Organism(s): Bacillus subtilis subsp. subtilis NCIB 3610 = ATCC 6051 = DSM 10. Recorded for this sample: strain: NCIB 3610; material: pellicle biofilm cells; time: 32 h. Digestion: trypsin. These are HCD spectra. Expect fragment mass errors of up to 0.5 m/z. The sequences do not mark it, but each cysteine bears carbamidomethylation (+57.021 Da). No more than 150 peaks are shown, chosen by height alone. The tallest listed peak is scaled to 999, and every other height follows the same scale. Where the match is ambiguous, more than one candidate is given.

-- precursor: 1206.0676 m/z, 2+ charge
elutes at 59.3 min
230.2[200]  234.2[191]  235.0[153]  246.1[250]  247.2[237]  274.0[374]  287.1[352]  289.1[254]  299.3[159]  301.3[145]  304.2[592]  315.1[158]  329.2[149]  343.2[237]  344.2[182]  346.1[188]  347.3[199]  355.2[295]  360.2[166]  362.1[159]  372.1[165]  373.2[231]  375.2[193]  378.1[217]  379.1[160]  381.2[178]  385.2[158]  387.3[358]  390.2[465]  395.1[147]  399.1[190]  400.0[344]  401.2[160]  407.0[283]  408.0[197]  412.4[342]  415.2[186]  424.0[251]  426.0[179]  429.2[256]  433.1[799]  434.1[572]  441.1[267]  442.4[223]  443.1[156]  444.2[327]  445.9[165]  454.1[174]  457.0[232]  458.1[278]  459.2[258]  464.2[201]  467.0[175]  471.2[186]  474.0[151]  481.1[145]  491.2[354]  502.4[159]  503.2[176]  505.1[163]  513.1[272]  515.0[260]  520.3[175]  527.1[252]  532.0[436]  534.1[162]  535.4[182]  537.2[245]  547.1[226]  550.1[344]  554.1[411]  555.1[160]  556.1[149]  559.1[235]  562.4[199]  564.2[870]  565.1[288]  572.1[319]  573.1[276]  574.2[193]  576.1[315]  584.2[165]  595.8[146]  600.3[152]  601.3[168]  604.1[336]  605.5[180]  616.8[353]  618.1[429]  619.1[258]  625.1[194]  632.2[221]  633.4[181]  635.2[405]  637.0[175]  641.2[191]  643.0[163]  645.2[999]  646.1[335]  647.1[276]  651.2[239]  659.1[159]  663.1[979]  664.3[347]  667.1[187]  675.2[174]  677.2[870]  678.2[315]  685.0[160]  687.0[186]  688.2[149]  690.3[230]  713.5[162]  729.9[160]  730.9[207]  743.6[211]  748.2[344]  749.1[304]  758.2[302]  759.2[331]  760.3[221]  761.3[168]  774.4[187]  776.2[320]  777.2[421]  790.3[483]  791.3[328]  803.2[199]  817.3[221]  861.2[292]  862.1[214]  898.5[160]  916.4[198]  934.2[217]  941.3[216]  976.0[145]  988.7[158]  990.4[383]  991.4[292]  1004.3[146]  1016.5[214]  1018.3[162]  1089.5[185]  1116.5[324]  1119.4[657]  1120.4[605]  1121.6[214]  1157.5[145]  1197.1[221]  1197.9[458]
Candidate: TAGCCLIGTASTVEEALLMEER, 0.99
Modifications: only the fixed ones; Elemental formula: C98H167N27O37S3; Precursor error: +1.2 ppm; Bonds covered: 10 of 21; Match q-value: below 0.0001; Protein: Probable nitronate monooxygenase (yrpB, O05413); Order not fixed by the main ion series: T1-C5, G8-T9, A10-V13, E15-A16, E20-R22
Fragment assignments: 362.1 = a4; 372.1 = b4-H2O; 433.1 = y3; 547.1 = y4-NH3; 550.1 = b5; 564.2 = y4; 565.1 = y4 M+1; 635.2 = a6; 645.2 = b6-H2O; 646.1 = b6-H2O M+1; 663.1 = b6; 664.3 = b6 M+1; 677.2 = y5; 678.2 = y5 M+1; 758.2 = b7-H2O; 776.2 = b7; 790.3 = y6; 934.2 = b9; 990.4 = y8; 991.4 = y8 M+1; 1119.4 = y9; 1197.1 = precursor-H2O++